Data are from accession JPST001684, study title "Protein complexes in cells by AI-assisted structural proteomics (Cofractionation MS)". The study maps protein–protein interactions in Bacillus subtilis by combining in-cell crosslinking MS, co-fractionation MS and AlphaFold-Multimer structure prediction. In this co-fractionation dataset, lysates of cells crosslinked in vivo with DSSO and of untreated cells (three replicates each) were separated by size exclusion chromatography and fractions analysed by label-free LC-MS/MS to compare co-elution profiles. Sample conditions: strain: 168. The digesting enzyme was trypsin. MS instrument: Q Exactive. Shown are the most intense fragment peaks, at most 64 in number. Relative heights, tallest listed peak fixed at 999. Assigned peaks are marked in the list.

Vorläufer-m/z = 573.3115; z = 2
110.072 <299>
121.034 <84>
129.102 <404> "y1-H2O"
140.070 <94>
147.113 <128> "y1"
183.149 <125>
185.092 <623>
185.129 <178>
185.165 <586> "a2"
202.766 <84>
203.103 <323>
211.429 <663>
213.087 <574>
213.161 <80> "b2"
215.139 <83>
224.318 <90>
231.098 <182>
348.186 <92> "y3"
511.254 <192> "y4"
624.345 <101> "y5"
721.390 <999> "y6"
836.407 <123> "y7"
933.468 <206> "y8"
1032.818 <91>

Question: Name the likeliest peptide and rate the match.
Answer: VLPDPIYNSK (0.99)

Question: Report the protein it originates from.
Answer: Small ribosomal subunit protein uS7 (rpsG, P21469), residues 12 to 21.